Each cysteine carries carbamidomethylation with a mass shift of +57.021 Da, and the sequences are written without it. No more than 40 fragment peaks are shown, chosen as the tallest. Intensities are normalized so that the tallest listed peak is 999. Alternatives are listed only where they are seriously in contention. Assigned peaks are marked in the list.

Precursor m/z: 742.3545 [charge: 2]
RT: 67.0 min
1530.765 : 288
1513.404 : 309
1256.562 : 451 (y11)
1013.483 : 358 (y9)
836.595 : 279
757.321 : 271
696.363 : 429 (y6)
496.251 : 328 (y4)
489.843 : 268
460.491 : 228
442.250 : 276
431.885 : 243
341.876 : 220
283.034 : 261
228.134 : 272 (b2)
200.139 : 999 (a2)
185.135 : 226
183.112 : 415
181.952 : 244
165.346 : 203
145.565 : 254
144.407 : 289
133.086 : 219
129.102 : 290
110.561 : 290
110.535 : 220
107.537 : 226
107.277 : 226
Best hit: NLNEDTTSLSFSR
Confidence in the match: probable, 90%
Modifications: none; Elemental formula: C61H98N18O25; Theoretical neutral mass: 1482.6951 Da; Share of listed intensity explained: 33%; Backbone bonds with an ion: 4 of 12; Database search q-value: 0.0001; Source protein: Thimet oligopeptidase (THOP1, A0A671VJU2); Species: Sparus aurata

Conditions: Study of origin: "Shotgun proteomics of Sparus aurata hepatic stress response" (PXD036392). Organism(s): Sparus aurata. The sample: material: liver; trial: net handling; time: 45 days. Protein digestion was performed with trypsin. Acquisition instrument: Q Exactive.